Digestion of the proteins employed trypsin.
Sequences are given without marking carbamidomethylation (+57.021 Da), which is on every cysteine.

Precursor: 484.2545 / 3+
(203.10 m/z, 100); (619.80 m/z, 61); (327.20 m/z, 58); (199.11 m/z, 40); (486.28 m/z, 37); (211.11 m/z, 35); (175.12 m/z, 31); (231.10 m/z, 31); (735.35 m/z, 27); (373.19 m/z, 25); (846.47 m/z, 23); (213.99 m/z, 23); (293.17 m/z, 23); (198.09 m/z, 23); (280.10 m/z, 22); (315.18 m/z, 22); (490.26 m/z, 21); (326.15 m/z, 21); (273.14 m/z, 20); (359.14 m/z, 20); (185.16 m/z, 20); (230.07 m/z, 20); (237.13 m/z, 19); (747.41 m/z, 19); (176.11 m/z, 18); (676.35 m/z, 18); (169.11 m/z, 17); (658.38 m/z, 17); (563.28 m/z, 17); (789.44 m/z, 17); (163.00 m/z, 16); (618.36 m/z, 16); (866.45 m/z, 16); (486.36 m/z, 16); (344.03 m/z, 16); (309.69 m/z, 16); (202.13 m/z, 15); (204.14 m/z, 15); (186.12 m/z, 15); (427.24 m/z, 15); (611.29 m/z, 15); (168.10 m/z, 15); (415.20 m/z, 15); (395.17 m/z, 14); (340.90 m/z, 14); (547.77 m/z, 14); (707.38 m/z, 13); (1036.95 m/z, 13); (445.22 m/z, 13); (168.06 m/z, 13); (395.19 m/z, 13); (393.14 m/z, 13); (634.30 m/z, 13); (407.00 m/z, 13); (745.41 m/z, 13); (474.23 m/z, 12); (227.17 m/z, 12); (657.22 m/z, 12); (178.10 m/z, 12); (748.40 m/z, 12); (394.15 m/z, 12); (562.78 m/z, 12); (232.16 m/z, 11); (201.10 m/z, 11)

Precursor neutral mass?
1449.742 Da; that is (m/z − 1.00728) times 3.

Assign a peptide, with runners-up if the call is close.
VINDYVEKGTQGK
Match confidence: 99%

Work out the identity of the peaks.
185.16 a2 | 186.12 y2-18 | 204.14 y2 | 309.69 y6^2 | 327.20 b3 | 393.14 NDY internal | 490.26 y5 | 562.78 y10^2 | 611.29 y11-17^2 | 618.36 y6 | 619.80 y11^2 | 676.35 y12^2 | 747.41 y7 | 846.47 y8